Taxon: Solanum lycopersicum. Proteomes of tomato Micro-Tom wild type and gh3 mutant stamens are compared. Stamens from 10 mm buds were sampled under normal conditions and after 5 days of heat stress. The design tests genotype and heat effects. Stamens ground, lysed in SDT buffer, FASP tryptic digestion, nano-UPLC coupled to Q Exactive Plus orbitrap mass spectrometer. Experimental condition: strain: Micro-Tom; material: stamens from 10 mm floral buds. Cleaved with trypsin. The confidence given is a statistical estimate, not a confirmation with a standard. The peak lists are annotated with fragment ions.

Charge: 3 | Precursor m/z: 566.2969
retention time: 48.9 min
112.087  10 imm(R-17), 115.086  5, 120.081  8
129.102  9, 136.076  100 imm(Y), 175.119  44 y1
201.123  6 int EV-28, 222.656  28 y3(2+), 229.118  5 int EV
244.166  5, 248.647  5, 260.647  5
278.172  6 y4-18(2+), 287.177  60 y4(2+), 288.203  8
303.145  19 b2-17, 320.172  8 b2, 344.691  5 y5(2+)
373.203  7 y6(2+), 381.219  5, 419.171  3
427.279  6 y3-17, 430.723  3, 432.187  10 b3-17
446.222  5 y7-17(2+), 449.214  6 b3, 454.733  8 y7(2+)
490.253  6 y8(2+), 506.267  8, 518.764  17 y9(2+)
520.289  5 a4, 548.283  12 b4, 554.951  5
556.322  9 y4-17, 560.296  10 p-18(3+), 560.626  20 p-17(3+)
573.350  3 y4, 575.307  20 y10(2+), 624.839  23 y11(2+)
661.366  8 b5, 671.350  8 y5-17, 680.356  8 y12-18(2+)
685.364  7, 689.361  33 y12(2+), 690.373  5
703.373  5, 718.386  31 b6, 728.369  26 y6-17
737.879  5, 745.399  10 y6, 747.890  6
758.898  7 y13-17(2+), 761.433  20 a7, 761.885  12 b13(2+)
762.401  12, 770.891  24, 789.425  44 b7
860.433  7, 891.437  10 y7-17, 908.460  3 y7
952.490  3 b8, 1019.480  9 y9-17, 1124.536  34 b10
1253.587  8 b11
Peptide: YREVIGAYGDELRR (firm)
Mods: none; Theoretical neutral mass: 1695.8693 Da; Error: -0.2 ppm; Matched intensity: 84%; Cleavages seen: 11 of 13; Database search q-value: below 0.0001; Order taken from the database: Y1-R2, L12-R13